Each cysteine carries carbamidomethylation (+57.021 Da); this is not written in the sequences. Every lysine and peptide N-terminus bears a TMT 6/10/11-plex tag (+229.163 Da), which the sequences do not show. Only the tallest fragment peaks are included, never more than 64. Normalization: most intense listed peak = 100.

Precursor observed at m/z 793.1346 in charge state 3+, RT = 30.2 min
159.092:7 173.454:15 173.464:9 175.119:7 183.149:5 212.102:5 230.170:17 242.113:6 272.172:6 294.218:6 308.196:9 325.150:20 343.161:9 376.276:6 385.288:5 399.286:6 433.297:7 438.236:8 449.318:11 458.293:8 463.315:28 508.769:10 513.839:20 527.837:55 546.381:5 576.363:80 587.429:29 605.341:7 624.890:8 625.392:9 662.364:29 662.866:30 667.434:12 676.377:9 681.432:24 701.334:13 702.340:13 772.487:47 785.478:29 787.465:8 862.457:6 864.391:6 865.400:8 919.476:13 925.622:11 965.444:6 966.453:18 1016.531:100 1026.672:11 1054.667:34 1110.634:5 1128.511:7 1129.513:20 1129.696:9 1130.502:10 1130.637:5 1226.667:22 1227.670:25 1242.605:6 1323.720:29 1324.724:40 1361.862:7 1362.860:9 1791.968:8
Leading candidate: KPLQEPPIPGWAGYLPR - 0.99
Theoretical neutral mass: 2376.3724 Da | Precursor error: +4.0 ppm | Share of listed intensity explained: 65% | Bonds covered: 13 of 16 | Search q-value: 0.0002 | Source protein: Sperm-associated microtubule inner protein 5 (SPMIP5, Q8WW14) | Residues: 98-114 | Measured neutral mass: 2376.382 Da
Fragment assignments:
159.092,Imm-W
175.119,y1
230.170,intact tag
272.172,y2
294.218,b1++
308.196,PPI internal
399.286,b3++
463.315,b4++
508.769,y9++
527.837,b5++
576.363,b6++
587.429,b1
605.341,y5
624.890,b7++
625.392,b7++ iso1
662.364,y12++
662.866,y12++ iso1
676.377,y6
681.432,b8++
862.457,y7
919.476,y8
925.622,b4
1016.531,y9
1026.672,a5
1054.667,b5
1226.667,y11
1227.670,y11 iso1
1323.720,y12
1324.724,y12 iso1
1361.862,b8
1362.860,b8 iso1

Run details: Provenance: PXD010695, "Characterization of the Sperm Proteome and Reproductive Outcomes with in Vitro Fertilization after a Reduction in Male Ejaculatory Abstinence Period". Derived from Homo sapiens. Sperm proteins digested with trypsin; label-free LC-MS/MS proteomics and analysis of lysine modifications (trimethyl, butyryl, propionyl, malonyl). The sample: material: sperm from semen; clinical group: normal. Enzyme: trypsin. The mass spectrometer used was Orbitrap Fusion, with HCD as the fragmentation method.